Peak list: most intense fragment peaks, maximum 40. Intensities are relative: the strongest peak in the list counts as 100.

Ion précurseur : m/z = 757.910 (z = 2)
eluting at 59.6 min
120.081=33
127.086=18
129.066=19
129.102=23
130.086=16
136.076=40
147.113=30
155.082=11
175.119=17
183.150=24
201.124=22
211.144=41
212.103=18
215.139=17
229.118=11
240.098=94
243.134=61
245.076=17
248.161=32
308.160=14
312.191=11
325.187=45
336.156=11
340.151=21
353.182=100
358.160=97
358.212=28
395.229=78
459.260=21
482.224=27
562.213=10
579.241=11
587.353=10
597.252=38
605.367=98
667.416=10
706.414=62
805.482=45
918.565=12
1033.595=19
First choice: (pyro)-QQLEDIVTPIFTK
Assignment confidence: confident
Close rivals: none in contention
Mods: cyclisation to pyroglutamate on the N-terminus | Elemental formula: C70H111N15O22 | Theoretical neutral mass: 1513.8028 Da | Protein match: Ankyrin repeat domain-containing protein 45 (ANKRD45, Q5TZF3) | Species: Homo sapiens | Residues whose order the peaks leave open: Q1-Q2, P9-I10
Peak identities: {"147.11": "y1", "248.16": "y2", "395.23": "y3", "605.37": "y5", "706.41": "y6", "805.48": "y7", "918.57": "y8", "1033.60": "y9", "240.10": "b2", "353.18": "b3", "482.22": "b4", "597.25": "b5", "129.10": "y1-H2O", "130.09": "y1-NH3", "587.35": "y5-H2O", "336.16": "b3-NH3", "579.24": "b5-H2O", "212.10": "a2", "325.19": "a3", "183.15": "internal PI-CO", "201.12": "internal VT", "211.14": "internal PI", "215.14": "internal LE-CO", "229.12": "internal DI", "243.13": "internal LE", "245.08": "internal ED", "312.19": "internal TPI", "340.15": "internal LED-H2O", "358.16": "internal LED", "358.21": "internal PIF", "459.26": "internal TPIF", "120.08": "F immonium"}

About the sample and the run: Sample: Homo sapiens. Sample details: material: ejaculated spermatozoa. The proteins were cleaved with trypsin. How were the ions fragmented? By HCD.